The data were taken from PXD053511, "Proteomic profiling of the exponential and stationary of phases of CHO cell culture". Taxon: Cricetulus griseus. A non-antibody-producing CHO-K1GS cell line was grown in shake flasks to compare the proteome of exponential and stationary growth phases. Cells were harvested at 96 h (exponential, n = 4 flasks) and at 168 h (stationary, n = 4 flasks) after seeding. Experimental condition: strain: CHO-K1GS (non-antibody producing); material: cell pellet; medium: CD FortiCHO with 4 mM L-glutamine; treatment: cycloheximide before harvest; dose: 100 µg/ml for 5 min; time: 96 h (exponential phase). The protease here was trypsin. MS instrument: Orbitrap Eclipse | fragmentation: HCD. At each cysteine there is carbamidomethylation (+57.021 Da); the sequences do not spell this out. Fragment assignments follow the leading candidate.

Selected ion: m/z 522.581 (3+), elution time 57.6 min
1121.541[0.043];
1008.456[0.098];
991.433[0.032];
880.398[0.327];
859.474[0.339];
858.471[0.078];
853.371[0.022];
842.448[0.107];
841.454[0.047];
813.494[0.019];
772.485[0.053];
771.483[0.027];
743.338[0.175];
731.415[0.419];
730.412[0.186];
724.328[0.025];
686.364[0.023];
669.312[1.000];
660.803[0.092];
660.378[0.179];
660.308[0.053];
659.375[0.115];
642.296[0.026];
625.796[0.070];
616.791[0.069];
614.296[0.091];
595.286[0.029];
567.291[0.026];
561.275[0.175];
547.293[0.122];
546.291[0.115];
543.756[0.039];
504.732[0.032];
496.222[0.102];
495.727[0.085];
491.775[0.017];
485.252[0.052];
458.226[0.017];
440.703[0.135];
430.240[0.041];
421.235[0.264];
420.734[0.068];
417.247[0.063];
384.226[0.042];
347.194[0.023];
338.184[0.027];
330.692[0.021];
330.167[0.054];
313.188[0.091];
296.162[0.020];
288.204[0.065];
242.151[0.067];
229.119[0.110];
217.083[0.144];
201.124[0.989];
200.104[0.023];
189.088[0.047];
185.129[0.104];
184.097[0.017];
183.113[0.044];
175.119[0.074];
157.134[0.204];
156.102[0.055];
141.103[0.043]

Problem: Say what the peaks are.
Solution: 175.119 = y(1); 338.184 = y(2); 485.252 = y(3); 614.296 = y(4); 743.338 = y(5); 880.398 = y(6); 440.703 = y(6) 2+; 1008.456 = y(7); 504.732 = y(7) 2+; 1121.541 = y(8); 561.275 = y(8) 2+; 625.796 = y(9) 2+; 669.312 = y(10) 2+; 229.119 = b(2); 991.433 = y(7)-NH3; 495.727 = y(7)-H2O 2+; 496.222 = y(7)-NH3 2+; 616.791 = y(9)-H2O 2+; 660.308 = y(10)-H2O 2+; 660.803 = y(10)-NH3 2+; 201.124 = a(2); 189.088 = internal SE-CO; 217.083 = internal SE; 242.151 = internal LQ; 330.167 = internal ISE; 458.226 = internal SELQ

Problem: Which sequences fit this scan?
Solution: DISELQHEEFYR (99%)
Probably mixed in: ALQALEELR (2+, m/z 521.80): 185.129 = b(2); 288.204 = y(2); 313.188 = b(3); 384.226 = b(4); 417.247 = y(3); 546.291 = y(4); 659.375 = y(5); 730.412 = y(6); 858.471 = y(7)